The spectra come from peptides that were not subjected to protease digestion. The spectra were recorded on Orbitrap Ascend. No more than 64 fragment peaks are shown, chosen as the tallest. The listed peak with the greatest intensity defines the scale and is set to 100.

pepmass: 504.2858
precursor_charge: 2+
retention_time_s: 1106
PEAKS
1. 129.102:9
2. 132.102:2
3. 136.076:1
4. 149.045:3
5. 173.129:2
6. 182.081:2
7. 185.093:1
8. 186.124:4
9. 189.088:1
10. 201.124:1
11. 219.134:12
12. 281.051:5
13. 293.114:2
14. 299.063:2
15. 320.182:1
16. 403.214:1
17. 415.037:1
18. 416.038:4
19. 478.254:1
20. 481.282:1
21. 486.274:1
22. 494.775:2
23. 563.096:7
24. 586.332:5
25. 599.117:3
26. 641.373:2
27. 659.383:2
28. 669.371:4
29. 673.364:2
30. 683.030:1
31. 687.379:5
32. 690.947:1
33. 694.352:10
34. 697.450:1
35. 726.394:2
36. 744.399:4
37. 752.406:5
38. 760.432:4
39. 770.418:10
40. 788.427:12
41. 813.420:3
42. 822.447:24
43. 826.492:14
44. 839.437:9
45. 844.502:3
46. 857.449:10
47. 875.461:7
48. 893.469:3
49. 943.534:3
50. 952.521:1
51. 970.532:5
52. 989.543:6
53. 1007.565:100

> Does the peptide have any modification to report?
Nope.

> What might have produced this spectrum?
1. GKKGRGLEY: 0.98

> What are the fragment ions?
  136.076 Imm-Y
  182.081 y1
  186.124 b2
  293.114 y2-H2O
  403.214 y7-NH3^2
  694.352 y6
  697.450 b7
  822.447 y7
  826.492 b8
  1007.565 parent

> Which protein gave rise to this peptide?
Cytoplasmic dynein 1 light intermediate chain 2 (DYNC1LI2, O43237), residues 80 to 88.

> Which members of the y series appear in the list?
y1, y6 and y7.

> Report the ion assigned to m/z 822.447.
The peak at m/z 822.447 is y7: the last 7 residues (KGRGLEY), charge 1+.